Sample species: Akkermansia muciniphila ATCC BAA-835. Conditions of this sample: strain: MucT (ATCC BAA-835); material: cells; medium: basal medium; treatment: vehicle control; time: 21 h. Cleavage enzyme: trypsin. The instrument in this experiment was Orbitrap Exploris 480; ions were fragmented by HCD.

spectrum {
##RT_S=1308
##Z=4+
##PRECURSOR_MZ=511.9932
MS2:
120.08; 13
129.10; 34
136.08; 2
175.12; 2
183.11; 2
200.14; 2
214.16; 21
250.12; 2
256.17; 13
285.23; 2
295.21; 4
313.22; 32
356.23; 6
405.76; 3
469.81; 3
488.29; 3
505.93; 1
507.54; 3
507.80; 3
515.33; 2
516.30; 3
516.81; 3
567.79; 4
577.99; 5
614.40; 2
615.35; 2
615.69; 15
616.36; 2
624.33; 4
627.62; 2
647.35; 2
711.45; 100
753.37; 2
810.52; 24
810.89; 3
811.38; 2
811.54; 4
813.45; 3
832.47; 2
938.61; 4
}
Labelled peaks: 488.29 y4, 753.37 y12^2+, 810.89 y13^2+ +D, 129.10 y1-18, 120.08 immonium F, 136.08 immonium Y
Sequence: FNYDMERTKENEPPFK
Match probability: 60%